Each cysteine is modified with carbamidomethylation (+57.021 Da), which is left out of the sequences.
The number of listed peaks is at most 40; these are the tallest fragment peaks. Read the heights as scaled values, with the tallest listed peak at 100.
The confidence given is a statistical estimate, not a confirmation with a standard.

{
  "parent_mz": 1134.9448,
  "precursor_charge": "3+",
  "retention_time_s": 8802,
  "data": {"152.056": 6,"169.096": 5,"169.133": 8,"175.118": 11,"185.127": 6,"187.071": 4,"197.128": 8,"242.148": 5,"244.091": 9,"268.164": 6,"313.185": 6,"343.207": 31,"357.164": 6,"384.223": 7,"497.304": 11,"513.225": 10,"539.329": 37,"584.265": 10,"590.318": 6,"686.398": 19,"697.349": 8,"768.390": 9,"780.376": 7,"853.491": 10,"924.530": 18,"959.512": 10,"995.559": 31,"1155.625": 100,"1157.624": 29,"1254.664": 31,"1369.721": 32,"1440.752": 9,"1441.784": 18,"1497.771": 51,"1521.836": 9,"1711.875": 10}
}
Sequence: ALAQLWGLAAPSAEQALTLGADVPVCLFPVPAR
How sure: 90%
Theoretical neutral mass: 3401.8170 Da; Bonds covered: 15 of 32; Protein match: 4-diphosphocytidyl-2-C-methyl-D-erythritol kinase (ispE, Q5LX98); Species: Ruegeria pomeroyi; Precursor neutral mass: 3401.813 Da; Stretches of unproven order: A1-L2, A3-Q4, W6-L8, P11-L19, D22-V23, P24-V25, C26-L27, P29-V30, P31-A32
Fragment matches: 169.096 [internal AP]; 169.133 [internal VP-28]; 175.118 [y1]; 185.127 [b2]; 187.071 [internal AD]; 197.128 [internal VP]; 242.148 [internal QL]; 244.091 [internal GAD]; 268.164 [internal VPA]; 313.185 [internal LAQ]; 343.207 [y3]; 384.223 [b4]; 497.304 [b5]; 513.225 [internal PSAEQ]; 539.329 [y5]; 584.265 [internal PSAEQA]; 686.398 [y6]; 853.491 [b8]; 924.530 [b9]; 959.512 [y8]; 995.559 [b10]; 1155.625 [y10]; 1369.721 [y12]; 1440.752 [y13]; 1497.771 [y14]

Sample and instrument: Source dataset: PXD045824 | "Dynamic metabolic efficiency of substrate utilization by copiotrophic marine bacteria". Species in the dataset: Alteromonas macleodii and Ruegeria pomeroyi DSS-3. Sample details: strain: DSS-3; material: cells; medium: glucose + acetate. The protease used was trypsin. Recorded on Orbitrap Fusion.